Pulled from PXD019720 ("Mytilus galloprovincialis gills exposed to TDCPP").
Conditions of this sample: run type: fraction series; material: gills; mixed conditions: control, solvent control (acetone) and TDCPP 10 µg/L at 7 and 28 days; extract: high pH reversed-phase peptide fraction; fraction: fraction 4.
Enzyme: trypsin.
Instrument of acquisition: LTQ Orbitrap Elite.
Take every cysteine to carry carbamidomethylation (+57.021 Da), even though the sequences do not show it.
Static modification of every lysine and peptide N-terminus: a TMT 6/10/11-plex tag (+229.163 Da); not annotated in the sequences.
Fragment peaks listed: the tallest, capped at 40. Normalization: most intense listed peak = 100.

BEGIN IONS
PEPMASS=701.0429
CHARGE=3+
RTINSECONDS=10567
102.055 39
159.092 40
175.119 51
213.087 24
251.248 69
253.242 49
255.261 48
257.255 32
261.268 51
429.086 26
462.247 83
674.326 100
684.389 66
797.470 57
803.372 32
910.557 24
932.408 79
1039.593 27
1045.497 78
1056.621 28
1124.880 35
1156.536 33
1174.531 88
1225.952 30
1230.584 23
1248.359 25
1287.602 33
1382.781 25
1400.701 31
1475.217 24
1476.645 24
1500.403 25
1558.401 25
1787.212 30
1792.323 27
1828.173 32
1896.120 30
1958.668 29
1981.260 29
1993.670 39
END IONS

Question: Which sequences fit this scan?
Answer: SIRDLLEIEEPDWTR
Estimated probability: 99%

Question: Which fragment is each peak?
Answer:
mz,ion
102.055,imm. E
159.092,imm. W
175.119,y1
213.087,int. PD
462.247,y3
674.326,y5
684.389,b4-NH3
797.470,b5-NH3
803.372,y6
910.557,b6-NH3
932.408,y7
1039.593,b7-NH3
1045.497,y8
1056.621,b7
1156.536,y9-H2O
1174.531,y9
1287.602,y10
1400.701,y11

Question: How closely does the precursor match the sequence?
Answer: Against the calculated m/z of 701.0424, the error is +0.7 ppm.

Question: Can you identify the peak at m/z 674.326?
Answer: That's y5 at m/z 674.326, in other words the last 5 residues (PDWTR), charge 1+.

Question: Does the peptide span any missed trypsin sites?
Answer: Uncut after R3; total 1.